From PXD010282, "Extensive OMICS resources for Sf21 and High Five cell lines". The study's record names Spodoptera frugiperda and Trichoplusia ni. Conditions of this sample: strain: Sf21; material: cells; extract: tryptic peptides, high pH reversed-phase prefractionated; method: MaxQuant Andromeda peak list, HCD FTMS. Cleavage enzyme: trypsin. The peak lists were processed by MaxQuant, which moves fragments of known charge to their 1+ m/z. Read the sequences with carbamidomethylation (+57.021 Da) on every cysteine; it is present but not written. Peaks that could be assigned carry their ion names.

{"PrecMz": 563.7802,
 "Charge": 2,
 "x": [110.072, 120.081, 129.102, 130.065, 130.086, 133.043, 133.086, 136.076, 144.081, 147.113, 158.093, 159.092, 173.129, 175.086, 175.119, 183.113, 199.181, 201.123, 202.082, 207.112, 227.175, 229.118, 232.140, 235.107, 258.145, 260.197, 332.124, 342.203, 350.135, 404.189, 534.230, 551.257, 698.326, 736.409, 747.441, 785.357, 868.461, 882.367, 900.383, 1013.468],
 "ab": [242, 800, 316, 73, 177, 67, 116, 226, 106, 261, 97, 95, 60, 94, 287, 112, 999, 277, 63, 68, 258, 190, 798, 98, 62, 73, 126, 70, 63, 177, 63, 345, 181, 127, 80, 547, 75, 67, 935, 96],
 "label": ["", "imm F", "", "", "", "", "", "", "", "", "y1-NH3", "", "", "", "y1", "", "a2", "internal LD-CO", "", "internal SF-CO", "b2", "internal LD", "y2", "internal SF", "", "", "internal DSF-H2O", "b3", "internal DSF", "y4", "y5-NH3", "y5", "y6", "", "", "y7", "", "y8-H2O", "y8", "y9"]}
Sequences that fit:
- LLDSFFGDGR [firm]
PTMs: none; Chemical formula: C51H75N13O16; Monoisotopic mass: 1125.5455 Da; Error: +0.3 ppm; Matched intensity: 73%; Cleavages seen: 8 of 9